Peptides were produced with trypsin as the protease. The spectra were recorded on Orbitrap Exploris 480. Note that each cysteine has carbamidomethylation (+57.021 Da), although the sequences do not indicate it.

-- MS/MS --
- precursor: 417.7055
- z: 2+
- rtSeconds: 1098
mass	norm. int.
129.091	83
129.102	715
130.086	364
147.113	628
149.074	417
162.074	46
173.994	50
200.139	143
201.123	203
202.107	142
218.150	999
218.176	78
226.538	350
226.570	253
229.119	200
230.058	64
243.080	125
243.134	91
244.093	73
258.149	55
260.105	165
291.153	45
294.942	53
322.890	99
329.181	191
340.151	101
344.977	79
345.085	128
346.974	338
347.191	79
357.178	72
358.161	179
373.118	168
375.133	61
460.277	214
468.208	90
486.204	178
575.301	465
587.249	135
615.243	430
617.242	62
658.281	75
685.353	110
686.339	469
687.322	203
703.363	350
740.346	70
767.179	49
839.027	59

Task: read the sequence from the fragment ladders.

The precursor, m/z 417.7055 with charge state 2+, has neutral mass 833.396 Da.

y-ion series, C-terminus onward, starting at 19.018 (water plus a proton):
y1 147.113: +128.095 = K
y2 218.150: +71.037 = A
y4 460.277: +242.127 = perhaps E + L/I, or K + N (order unknown)
y5 575.301: +115.024 = D
y6 703.363: +128.062 = Q
Delta mass, final y ion to intact peptide (MH+): 131.04 = M

b series read N-terminus first; origin at a proton (1.007):
b2 260.105: +259.098 = perhaps C(+57.02) + V, or M + Q (order unknown)
b3 375.133: +115.028 = D

Combined: MQD[gap 242.127]AK. These steps give only the mass of each gap.

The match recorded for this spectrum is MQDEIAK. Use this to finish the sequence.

Gap 242.127 -> EI (242.127)
Peptide mass: 833.395 Da (calculated).

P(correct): 95%
Ion assignments: 129.102 -> y1-18 | 130.086 -> y1-17 | 147.113 -> y1 | 200.139 -> y2-18 | 201.123 -> y2-17 | 218.150 -> y2 | 243.080 -> b2-17 | 243.134 -> internal EI | 244.093 -> internal QD | 260.105 -> b2 | 340.151 -> internal DEI-18 | 358.161 -> internal DEI | 375.133 -> b3 | 460.277 -> y4 | 575.301 -> y5 | 685.353 -> y6-18 | 686.339 -> y6-17 | 703.363 -> y6